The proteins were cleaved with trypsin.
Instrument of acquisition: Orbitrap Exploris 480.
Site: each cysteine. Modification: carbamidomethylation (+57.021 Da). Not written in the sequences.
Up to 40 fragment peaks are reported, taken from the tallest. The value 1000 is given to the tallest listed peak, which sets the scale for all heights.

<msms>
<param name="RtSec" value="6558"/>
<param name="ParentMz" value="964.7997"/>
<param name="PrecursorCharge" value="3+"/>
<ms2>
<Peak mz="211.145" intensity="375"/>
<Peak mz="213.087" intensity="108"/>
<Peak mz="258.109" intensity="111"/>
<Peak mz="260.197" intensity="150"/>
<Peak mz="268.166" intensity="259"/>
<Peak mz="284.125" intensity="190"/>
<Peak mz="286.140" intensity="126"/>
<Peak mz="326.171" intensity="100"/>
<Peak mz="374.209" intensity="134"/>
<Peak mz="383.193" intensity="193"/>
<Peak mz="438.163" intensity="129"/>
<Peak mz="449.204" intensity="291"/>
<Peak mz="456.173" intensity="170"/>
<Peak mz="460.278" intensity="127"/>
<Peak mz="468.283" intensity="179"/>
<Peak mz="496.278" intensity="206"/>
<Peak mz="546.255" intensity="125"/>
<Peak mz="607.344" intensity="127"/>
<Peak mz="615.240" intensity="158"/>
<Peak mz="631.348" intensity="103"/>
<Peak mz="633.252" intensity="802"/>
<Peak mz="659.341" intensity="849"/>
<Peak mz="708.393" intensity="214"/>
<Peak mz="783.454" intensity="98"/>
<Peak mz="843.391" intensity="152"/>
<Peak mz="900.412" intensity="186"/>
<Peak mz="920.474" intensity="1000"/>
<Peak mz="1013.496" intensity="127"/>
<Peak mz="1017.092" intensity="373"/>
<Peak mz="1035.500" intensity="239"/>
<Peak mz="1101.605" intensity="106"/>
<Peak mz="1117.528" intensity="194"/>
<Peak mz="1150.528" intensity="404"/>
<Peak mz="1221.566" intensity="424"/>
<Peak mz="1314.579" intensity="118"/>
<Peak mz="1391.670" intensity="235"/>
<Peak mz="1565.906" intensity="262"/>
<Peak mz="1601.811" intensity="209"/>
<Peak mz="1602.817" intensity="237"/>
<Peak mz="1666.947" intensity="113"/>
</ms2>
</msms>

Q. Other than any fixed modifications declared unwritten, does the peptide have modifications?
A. No, none.

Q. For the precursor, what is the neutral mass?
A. The expression (m/z − 1.00728) × 3 evaluates to 2891.377 Da.

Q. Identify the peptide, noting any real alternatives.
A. GLDPLYPGESFDPLGLADDPDTFAELK
Posterior probability: 99%

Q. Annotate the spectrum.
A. 211.15 int. PL, 213.09 int. DP, 260.20 y2, 268.17 int. PLG, 284.13 int. PGE, 286.14 b3, 326.17 int. LDP, 374.21 int. PLY, 383.19 b4, 449.20 int. TFAE, 460.28 y4, 468.28 a5, 496.28 b5, 607.34 y5, 631.35 a6, 633.25 int. PGESFD, 659.34 b6, 708.39 y6, 920.47 y8, 1035.50 y9, 1117.53 y21++, 1150.53 y10, 1221.57 y11, 1391.67 y13, 1601.81 y15, 1602.82 y15 isotope

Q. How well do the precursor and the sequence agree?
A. That is an error of +0.7 ppm, since the calculated m/z is 964.7990.

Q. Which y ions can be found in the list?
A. y2, y4, y5, y6, y8, y9, y10, y11, y13, y15 and y21.

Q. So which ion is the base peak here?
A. The signal at m/z 920.474 is annotated y8: the last 8 residues (PDTFAELK), charge 1+.